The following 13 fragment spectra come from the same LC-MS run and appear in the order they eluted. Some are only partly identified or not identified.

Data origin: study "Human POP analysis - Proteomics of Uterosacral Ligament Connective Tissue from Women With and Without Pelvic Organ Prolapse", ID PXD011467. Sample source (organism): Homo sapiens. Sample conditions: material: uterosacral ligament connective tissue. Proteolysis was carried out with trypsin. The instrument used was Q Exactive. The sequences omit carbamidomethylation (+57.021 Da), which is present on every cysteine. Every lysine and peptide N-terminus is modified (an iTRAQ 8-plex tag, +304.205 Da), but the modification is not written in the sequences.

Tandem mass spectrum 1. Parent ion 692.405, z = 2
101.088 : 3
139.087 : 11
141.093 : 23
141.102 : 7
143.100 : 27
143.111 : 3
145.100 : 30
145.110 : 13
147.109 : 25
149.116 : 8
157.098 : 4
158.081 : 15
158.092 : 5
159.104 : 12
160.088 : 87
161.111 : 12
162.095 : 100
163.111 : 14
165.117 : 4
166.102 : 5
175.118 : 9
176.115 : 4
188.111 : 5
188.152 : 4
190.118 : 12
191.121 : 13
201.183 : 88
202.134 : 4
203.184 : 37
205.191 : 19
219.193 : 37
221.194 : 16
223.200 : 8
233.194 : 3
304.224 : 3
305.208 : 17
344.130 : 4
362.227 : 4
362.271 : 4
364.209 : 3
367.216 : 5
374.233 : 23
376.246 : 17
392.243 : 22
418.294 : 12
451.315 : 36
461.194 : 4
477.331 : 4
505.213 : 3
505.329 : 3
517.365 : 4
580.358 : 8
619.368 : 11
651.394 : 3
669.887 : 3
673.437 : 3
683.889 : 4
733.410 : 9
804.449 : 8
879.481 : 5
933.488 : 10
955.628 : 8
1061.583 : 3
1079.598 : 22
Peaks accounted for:
m/z 392.243: b1
m/z 451.315: y1
m/z 477.331: a2
m/z 505.329: b2
m/z 580.358: y2
m/z 619.368: b3
m/z 651.394: y3
m/z 683.889: precursor-17(2+)
m/z 733.410: b4
m/z 804.449: b5
m/z 879.481: y5
m/z 933.488: b6
Call: SINNAEK (probable)
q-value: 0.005

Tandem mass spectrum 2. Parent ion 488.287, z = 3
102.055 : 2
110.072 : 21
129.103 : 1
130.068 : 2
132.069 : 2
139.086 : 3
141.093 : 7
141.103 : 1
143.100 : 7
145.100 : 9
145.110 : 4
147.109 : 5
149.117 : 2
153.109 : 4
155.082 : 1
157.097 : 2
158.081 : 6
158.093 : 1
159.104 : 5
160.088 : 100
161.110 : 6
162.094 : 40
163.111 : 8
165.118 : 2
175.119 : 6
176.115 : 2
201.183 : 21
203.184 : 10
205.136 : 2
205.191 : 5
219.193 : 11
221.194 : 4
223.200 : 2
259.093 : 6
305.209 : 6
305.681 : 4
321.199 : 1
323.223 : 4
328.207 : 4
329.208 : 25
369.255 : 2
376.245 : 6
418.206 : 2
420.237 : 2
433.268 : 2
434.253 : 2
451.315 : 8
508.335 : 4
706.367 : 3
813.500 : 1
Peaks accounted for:
m/z 102.055: imm. E
m/z 110.072: imm. H
m/z 376.245: b1
m/z 451.315: y1
Call: AHEEQLK (favoured)

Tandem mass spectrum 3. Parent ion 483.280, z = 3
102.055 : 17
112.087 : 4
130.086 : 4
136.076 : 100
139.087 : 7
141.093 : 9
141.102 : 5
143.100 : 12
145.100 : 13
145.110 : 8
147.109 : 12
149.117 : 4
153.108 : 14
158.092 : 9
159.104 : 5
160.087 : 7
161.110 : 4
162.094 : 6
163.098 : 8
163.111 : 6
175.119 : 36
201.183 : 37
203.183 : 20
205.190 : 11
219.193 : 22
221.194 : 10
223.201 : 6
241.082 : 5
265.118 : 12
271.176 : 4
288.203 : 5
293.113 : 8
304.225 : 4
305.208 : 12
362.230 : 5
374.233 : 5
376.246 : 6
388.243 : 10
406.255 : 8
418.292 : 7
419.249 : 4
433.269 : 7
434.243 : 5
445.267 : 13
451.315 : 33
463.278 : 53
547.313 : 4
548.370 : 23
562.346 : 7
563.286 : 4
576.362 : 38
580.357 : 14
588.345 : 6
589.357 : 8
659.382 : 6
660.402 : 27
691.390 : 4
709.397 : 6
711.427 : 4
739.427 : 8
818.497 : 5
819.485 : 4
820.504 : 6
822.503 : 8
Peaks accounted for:
m/z 102.055: imm. E
m/z 136.076: imm. Y
m/z 305.208: intact tag
m/z 406.255: b1
m/z 445.267: b2-18
m/z 451.315: y1
m/z 463.278: b2
m/z 548.370: a3
m/z 562.346: y2-18
m/z 576.362: b3
m/z 580.357: y2
m/z 691.390: y3-18
m/z 709.397: y3
m/z 711.427: a4
m/z 739.427: b4
Call: TGIYEEK (secure)
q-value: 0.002

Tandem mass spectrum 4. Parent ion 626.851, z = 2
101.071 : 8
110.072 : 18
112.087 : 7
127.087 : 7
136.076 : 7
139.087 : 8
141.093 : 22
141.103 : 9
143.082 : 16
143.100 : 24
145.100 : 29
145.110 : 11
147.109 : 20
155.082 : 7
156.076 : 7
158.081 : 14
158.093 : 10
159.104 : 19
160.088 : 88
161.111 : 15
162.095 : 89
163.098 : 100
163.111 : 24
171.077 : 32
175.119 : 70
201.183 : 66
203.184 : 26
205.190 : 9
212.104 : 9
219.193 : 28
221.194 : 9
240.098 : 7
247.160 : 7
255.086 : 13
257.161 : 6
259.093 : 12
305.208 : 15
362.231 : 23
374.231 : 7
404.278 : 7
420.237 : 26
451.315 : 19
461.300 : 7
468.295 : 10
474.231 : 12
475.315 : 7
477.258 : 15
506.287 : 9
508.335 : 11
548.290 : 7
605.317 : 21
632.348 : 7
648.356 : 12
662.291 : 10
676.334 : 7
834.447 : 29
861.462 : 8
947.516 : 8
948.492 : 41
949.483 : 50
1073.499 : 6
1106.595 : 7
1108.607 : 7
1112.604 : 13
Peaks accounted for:
m/z 112.087: imm. R-17
m/z 158.093: y1-17
m/z 175.119: y1
m/z 257.161: y2-17
m/z 506.287: b2
m/z 648.356: y5
m/z 861.462: y7
Call: SNVCTLVR (probable)
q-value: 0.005

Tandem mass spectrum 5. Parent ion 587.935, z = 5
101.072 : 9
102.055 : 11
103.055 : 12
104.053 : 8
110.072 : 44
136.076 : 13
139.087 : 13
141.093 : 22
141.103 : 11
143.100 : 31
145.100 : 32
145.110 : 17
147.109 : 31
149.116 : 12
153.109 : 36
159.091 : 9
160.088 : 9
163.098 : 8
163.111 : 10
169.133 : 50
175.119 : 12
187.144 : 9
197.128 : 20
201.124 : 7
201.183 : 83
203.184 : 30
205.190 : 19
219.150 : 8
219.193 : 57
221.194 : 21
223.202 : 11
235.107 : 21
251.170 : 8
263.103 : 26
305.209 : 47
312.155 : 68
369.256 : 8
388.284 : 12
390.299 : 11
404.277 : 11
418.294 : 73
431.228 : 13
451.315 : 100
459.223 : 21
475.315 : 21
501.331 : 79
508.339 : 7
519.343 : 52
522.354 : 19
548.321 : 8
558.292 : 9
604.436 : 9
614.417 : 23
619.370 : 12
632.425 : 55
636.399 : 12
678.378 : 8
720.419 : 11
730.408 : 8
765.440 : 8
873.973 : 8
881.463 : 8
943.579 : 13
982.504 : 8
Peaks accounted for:
m/z 102.055: imm. E
m/z 305.209: intact tag
m/z 312.155: int PVD
m/z 390.299: a1
m/z 418.294: b1
m/z 451.315: y1
m/z 459.223: int PVDF
m/z 501.331: b2-18
m/z 519.343: b2
m/z 522.354: y2
m/z 558.292: int PVDFV
m/z 604.436: a3
m/z 614.417: b3-18
m/z 619.370: y3-17
m/z 632.425: b3
m/z 636.399: y3
m/z 720.419: int TADK
m/z 730.408: y7(2+)
m/z 765.440: y4
m/z 873.973: y10(2+)
m/z 943.579: b6
Call: ITLPVDFVTADKFDENAK (secure)
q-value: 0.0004

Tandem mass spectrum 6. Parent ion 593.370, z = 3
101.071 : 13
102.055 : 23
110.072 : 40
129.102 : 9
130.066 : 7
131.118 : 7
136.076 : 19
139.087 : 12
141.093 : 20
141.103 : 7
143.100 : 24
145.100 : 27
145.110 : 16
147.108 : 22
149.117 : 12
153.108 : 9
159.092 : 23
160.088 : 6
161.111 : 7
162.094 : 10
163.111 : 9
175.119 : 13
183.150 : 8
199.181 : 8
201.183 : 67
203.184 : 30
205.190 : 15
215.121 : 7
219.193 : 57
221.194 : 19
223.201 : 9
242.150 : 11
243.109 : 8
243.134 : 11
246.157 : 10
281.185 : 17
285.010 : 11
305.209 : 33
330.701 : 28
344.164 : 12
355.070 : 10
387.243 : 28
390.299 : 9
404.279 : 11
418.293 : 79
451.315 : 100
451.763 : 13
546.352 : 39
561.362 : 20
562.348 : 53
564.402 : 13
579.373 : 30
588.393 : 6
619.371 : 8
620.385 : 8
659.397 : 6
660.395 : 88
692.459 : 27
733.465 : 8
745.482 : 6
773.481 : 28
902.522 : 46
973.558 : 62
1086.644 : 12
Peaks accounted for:
m/z 101.071: imm. Q
m/z 102.055: imm. E
m/z 242.150: int LQ
m/z 243.109: int QN
m/z 243.134: int LE
m/z 305.209: intact tag
m/z 390.299: a1
m/z 418.293: b1
m/z 451.315: y1
m/z 546.352: b2
m/z 561.362: y2-18
m/z 562.348: y2-17
m/z 579.373: y2
m/z 660.395: b3
m/z 692.459: y3
m/z 745.482: a4
m/z 773.481: b4
m/z 902.522: b5
m/z 973.558: b6
m/z 1086.644: b7
Call: IQNLEALLQK (secure)
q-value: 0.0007

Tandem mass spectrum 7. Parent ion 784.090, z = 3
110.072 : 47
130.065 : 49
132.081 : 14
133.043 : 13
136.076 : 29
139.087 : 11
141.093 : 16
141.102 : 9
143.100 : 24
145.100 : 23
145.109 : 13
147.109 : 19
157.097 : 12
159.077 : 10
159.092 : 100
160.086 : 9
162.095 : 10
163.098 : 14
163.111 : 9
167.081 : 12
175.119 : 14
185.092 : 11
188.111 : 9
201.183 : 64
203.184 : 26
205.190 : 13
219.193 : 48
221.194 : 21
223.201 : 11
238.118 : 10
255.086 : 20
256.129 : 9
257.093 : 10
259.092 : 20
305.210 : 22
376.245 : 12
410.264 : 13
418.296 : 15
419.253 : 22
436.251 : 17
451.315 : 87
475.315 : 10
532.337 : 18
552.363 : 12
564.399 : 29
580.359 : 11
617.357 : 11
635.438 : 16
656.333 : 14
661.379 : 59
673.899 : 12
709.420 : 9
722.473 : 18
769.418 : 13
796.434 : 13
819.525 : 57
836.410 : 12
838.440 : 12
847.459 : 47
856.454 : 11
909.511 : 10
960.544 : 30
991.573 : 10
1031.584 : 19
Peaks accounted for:
m/z 133.043: imm. C(cam)
m/z 136.076: imm. Y
m/z 305.210: intact tag
m/z 436.251: b1
m/z 451.315: y1
m/z 552.363: y2
m/z 656.333: b3
m/z 769.418: b4
m/z 796.434: y4
m/z 838.440: b5-18
m/z 856.454: b5
m/z 909.511: y5
Call: MYGISLCQAILDETK (secure)
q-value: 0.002

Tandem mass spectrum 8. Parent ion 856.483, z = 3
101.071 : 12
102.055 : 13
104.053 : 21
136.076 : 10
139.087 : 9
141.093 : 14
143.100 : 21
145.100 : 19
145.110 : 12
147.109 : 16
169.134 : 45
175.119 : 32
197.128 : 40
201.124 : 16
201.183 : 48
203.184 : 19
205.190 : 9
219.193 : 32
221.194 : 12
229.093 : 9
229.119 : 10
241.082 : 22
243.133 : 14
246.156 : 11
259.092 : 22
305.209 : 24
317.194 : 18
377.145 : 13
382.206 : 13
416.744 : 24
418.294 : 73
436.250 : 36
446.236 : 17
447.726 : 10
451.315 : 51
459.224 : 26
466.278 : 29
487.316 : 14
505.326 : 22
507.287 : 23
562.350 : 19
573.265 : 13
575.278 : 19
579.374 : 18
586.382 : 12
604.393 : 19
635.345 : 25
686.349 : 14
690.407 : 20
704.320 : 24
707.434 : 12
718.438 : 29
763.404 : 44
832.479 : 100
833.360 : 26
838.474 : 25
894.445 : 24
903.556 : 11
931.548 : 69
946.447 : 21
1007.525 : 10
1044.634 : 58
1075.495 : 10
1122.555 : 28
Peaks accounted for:
m/z 101.071: imm. Q
m/z 104.053: imm. M
m/z 305.209: intact tag
m/z 377.145: int FDN
m/z 418.294: b1
m/z 451.315: y1
m/z 459.224: int PVFD
m/z 487.316: b2-18
m/z 505.326: b2
m/z 562.350: y2-17
m/z 573.265: int PVFDN
m/z 579.374: y2
m/z 586.382: b3-18
m/z 604.393: b3
m/z 686.349: int PVFDNL
m/z 690.407: y3-17
m/z 707.434: y3
m/z 718.438: b4
m/z 832.479: b5
m/z 838.474: y4
m/z 903.556: a6
m/z 931.548: b6
m/z 1044.634: b7
Call: ISVNNVLPVFDNLMQQK (secure)
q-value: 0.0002
Likely also present: MAQQMLDLEEQLEEEEAAR [z=3] - y1 175.119, y2 246.156, y3 317.194, y4 446.236, b2 507.287, y5 575.278, b3 635.345, y6 704.320, b4 763.404, y7 833.360, b5 894.445, y8 946.447, b6 1007.525, b7 1122.555

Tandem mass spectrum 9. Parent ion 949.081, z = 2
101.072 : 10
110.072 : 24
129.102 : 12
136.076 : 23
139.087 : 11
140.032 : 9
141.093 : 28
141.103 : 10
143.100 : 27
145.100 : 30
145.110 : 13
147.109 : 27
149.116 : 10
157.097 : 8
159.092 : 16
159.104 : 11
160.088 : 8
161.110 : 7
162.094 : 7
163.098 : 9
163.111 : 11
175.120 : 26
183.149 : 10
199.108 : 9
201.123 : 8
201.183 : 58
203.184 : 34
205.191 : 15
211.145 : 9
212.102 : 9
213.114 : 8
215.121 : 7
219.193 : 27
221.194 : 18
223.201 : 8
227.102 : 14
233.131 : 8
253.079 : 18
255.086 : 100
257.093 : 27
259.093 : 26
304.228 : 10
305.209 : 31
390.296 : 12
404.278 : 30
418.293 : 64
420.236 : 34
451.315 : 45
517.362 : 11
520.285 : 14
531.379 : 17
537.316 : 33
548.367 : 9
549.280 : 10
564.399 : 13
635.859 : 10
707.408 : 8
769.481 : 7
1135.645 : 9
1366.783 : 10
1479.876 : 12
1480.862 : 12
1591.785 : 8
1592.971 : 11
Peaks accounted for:
m/z 101.072: imm. Q
m/z 175.120: y1
m/z 390.296: a1
m/z 418.293: b1
m/z 520.285: y5-17
m/z 531.379: b2
m/z 537.316: y5
m/z 707.408: y7
m/z 1366.783: y13
m/z 1479.876: y14
Call: LLGQFTLIGIPPAPR (probable)
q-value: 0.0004

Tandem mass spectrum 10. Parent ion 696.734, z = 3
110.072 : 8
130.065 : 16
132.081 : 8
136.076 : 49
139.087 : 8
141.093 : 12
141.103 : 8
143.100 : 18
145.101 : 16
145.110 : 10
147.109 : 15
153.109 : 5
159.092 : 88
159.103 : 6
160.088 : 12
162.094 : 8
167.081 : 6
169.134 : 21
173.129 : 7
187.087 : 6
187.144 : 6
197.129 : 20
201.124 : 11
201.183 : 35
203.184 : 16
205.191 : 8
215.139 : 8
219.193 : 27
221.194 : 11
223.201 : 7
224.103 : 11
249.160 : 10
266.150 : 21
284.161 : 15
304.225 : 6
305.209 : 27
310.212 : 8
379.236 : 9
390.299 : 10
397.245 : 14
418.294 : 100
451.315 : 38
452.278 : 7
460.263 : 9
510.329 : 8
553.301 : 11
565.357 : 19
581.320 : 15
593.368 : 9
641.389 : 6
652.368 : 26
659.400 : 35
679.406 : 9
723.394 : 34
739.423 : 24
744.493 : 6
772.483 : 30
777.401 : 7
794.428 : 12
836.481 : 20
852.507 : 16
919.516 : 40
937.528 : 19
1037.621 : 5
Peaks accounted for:
m/z 159.092: imm. W
m/z 305.209: intact tag
m/z 451.315: y1
m/z 452.278: b1
m/z 565.357: y2
m/z 581.320: b2
m/z 652.368: b3
m/z 723.394: b4
m/z 739.423: y4
m/z 836.481: b5
m/z 852.507: y5
m/z 919.516: b6-18
m/z 937.528: b6
Call: FEAALTWILSSNK (secure)
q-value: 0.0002

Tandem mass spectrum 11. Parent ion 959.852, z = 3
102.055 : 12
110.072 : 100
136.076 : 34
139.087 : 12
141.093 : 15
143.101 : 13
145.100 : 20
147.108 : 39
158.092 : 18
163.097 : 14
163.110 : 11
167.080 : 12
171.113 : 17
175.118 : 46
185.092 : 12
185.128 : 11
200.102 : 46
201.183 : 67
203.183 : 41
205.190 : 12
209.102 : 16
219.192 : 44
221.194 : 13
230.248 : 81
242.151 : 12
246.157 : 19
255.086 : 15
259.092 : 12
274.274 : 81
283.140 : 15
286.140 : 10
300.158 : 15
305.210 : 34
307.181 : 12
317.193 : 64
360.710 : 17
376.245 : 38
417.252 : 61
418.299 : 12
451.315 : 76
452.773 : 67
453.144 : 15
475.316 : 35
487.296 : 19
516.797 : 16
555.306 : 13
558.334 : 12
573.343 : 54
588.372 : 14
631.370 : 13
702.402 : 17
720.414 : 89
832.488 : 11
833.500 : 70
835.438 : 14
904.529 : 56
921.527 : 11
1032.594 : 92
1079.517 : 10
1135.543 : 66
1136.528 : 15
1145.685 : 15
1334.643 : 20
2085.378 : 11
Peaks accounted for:
m/z 102.055: imm. E
m/z 136.076: imm. Y
m/z 158.092: y1-17
m/z 175.118: y1
m/z 242.151: int AGI
m/z 246.157: y2
m/z 286.140: int GEV
m/z 305.210: intact tag
m/z 317.193: y3
m/z 376.245: b1
m/z 475.316: b2
m/z 487.296: y5
m/z 558.334: y6
m/z 631.370: b4-18
m/z 702.402: b5-18
m/z 720.414: b5
m/z 833.500: b6
m/z 835.438: y8
m/z 904.529: b7
m/z 1032.594: b8
m/z 1135.543: y11
m/z 1145.685: b9
m/z 1334.643: y13
Call: AVSSAIAQLLGEVAQGNENYAGIAAR (secure)
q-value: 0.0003

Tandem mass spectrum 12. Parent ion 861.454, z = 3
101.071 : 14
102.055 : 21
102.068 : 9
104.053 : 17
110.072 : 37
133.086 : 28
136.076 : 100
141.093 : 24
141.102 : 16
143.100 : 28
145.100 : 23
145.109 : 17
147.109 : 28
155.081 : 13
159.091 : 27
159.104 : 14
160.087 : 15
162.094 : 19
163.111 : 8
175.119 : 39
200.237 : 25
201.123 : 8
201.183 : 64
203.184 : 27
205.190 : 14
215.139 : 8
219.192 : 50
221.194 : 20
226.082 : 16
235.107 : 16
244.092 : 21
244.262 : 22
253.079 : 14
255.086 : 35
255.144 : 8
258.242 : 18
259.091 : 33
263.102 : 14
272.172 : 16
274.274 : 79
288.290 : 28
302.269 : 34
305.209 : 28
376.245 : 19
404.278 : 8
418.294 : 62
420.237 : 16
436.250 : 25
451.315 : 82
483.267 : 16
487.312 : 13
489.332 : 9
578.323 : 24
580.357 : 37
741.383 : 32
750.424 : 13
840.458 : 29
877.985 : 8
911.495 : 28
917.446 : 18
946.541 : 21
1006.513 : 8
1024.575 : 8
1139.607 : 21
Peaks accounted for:
m/z 102.055: imm. E
m/z 136.076: imm. Y
m/z 175.119: y1
m/z 255.144: y2-17
m/z 272.172: y2
m/z 376.245: b1
m/z 483.267: y4
m/z 489.332: b2
m/z 917.446: y8
m/z 946.541: b7
Call: ALGSAIEYTIENVFESAPNPR (probable)
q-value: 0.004

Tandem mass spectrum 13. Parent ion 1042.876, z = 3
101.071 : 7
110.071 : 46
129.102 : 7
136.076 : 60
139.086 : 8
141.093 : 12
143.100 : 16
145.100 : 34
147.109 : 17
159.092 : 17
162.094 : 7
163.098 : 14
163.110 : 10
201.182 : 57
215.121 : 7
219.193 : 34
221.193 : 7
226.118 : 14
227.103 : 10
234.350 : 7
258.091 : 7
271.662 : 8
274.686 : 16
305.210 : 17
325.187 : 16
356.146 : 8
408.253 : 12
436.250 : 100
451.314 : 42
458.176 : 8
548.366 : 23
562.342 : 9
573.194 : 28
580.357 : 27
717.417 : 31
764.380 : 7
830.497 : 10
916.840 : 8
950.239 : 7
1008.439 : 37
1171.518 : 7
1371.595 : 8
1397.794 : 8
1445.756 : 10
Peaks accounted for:
m/z 101.071: imm. Q
m/z 110.071: imm. H
m/z 136.076: imm. Y
m/z 258.091: int PC
m/z 305.210: intact tag
m/z 408.253: a1
m/z 436.250: b1
m/z 451.314: y1
m/z 562.342: y2-18
m/z 573.194: int PCAED
m/z 580.357: y2
m/z 717.417: y3
m/z 764.380: b4
m/z 830.497: y4
m/z 1008.439: b6
Call: MPCAEDYLSVVLNQLCVLHEK (probable)
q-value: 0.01